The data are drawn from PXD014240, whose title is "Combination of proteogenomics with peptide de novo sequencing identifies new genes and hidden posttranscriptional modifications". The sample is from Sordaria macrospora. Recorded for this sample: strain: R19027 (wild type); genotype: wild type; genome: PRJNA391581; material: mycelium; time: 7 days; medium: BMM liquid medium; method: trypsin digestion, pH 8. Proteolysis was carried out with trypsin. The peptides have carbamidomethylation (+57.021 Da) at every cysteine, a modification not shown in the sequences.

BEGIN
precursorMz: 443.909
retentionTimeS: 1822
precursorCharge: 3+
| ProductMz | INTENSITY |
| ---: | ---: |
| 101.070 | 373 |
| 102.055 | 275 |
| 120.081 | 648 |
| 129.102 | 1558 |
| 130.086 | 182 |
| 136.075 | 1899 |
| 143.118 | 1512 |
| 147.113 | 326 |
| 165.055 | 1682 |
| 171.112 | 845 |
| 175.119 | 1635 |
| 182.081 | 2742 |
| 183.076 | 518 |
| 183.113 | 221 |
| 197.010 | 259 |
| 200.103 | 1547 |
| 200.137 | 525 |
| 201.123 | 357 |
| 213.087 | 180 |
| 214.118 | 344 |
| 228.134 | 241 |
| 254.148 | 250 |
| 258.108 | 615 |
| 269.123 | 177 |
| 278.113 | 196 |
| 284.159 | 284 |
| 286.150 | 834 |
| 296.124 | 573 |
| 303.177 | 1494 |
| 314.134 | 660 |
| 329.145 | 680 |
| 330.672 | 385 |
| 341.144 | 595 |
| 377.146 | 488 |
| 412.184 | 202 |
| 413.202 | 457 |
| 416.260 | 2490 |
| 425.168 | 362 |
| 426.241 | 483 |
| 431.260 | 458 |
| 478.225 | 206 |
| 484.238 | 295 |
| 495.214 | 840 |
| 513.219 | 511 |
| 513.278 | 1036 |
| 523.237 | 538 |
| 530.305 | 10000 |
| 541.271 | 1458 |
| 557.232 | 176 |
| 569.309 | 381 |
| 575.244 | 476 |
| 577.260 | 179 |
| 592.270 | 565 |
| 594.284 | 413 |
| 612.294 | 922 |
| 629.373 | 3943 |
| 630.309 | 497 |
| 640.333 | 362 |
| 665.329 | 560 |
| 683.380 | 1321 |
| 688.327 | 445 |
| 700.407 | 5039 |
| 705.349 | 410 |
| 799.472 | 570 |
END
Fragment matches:
ion	m/z
y1	175.12
y2	303.18
y3	416.26
y4	530.31
y5	629.37
y6	700.41
y7	799.47
b2	200.10
b3	329.15
b6	630.31
y2-17	286.15
y4-17	513.28
y6-17	683.38
b2-17	183.08
b4-18	412.18
b6-18	612.29
VA-28 internal	143.12
VA internal	171.11
TV-18 internal	183.11
NL-28 internal	200.14
TV internal	201.12
VN internal	214.12
NL internal	228.13
QE internal	258.11
immonium Q	101.07
immonium E	102.06
Sequence: AQETTVAVNLQR
Certainty: 99%
Other candidates: -
Elemental formula: C55H96N18O20 | Matched intensity: 63% | Backbone bonds with an ion: 9 of 11 | Protein: UBC core domain-containing protein (SMACR_04345, A0A8S9A0L8) | Stretches of unproven order: A1-Q2